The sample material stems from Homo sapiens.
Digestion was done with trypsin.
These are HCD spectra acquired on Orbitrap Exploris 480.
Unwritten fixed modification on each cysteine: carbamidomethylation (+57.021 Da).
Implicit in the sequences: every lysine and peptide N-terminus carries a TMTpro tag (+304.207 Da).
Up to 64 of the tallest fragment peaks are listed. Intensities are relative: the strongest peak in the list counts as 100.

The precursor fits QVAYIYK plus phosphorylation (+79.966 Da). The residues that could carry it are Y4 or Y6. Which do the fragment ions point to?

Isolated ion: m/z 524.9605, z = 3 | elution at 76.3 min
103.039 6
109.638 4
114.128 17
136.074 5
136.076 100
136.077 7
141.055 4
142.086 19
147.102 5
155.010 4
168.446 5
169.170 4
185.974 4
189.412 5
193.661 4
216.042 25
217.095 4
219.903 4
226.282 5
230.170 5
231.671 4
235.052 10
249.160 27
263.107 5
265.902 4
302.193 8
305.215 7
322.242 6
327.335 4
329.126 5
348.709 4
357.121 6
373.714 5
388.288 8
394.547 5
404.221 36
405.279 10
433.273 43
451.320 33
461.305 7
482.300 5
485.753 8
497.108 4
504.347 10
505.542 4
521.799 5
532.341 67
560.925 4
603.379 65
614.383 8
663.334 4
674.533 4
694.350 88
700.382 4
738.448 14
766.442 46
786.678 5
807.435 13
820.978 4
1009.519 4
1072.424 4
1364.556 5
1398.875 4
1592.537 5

The site that agrees with y3++ at 404.221, y2+ at 694.350 and b4+ at 766.442 is Y6 and not Y4. Modification site Y6, peptide QVAYIY[+79.9663]K.

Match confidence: 99%
Assigned peaks:
136.08 Imm-Y
216.04 Imm-Y(ph)
305.22 intact tag
329.13 int(IY[+79.9663]-CO)
357.12 int(IY[+79.9663])
404.22 y3++
405.28 a1+
433.27 b1+
451.32 y1+
485.75 y4++
504.35 a2+
532.34 b2+
603.38 b3+
694.35 y2+
738.45 a4+
766.44 b4+
807.44 y3+